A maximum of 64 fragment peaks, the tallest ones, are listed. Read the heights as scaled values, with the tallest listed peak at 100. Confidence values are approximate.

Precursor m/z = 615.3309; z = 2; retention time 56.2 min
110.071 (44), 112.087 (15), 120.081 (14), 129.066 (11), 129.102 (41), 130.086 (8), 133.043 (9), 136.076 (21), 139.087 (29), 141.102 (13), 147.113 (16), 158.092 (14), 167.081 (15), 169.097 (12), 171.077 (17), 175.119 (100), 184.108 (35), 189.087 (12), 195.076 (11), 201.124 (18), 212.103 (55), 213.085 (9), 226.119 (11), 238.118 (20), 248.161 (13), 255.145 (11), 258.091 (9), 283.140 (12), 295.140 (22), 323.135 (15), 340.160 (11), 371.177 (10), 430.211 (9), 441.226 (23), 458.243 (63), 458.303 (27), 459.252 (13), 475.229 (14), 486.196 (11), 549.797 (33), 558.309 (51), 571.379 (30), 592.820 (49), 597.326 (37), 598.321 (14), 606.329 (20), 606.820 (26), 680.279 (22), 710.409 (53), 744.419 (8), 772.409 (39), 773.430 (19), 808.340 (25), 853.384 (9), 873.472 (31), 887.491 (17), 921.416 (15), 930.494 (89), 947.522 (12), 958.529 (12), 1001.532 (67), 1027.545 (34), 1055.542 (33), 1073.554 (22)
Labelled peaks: imm R-NH3 at 112.09 | internal-AG at 129.07 | imm Y at 136.08 | internal-PA-CO at 141.10 | y1-NH3 at 158.09 | internal-PA at 169.10 | y1 at 175.12 | a2 at 184.11 | b2 at 212.10 | internal-PAG at 226.12 | a3 at 255.15 | b3 at 283.14 | b4 at 340.16 | y3-NH3 at 441.23 | y9-NH3++ at 549.80 | y9++ at 558.31 | y4-NH3 at 597.33 | prec-H2O++ at 606.33 | prec-NH3++ at 606.82 | y5-NH3 at 710.41 | a7 at 744.42 | b7 at 772.41 | y6-NH3 at 873.47 | y7-NH3 at 930.49 | y7 at 947.52 | y8-NH3 at 1001.53 | a9 at 1027.55 | b9 at 1055.54
Likeliest peptide: (+57.02)-GPAGYLRPWR
How sure: likely, 65%
Runners-up: none in contention

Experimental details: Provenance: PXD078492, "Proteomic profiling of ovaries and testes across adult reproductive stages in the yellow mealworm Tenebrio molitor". The sample was prepared from Tenebrio molitor. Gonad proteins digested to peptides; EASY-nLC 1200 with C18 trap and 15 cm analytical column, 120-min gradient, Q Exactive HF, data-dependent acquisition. Recorded for this sample: material: ovary; time: 1 days post-eclosion. Enzymatic digestion was performed using trypsin. Acquisition: HCD on Q Exactive HF.